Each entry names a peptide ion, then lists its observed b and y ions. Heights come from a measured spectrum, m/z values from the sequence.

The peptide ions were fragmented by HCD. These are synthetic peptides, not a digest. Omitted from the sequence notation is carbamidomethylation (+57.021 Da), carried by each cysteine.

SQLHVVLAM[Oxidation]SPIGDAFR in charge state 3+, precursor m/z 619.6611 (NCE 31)
175.119 10 y1
216.098 10 b2
322.187 1 y2
332.692 1 b6(2+)
388.208 45 y7(2+)
393.224 25 y3
424.753 10 b8(2+)
431.725 5 y8(2+)
466.241 14 b4
498.271 9 b9(2+)
508.251 8 y4
541.787 1 b10(2+)
565.273 85 y5
664.378 44 b6
678.357 36 y6
775.410 100 y7
777.462 34 b7
848.499 48 b8
862.442 45 y8
995.534 11 b9
1009.477 2 y9
1082.566 12 b10

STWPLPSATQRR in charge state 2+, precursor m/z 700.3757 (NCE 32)
408.228 43 y7(2+)
472.219 7 b4
513.296 100 y9(2+)
606.336 36 y10(2+)
815.448 43 y7
1025.585 43 y9

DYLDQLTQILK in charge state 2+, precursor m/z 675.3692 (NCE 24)
147.113 22 y1
260.197 19 y2
279.098 84 b2
373.281 10 y3
392.182 24 b3
422.269 4 y7(2+)
479.782 1 y8(2+)
501.340 15 y4
507.209 12 b4
536.324 26 y9(2+)
602.387 39 y5
617.856 4 y10(2+)
635.267 8 b5
715.471 30 y6
748.351 11 b6
843.530 30 y7
849.399 4 b7
958.557 100 y8
977.457 4 b8
1071.641 50 y9
1090.542 9 b9
1203.626 5 b10

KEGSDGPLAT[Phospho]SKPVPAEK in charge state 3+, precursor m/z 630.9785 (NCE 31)
147.113 33 y1
258.145 23 b2
276.155 15 y2
315.166 6 b3
320.687 7 y6(2+)
336.153 7 b7(2+)
347.193 8 y3
444.245 97 y4
517.225 15 b5
574.247 31 b6
640.366 100 y6
687.855 9 y13(2+)
784.384 28 b8
881.917 9 y17(2+)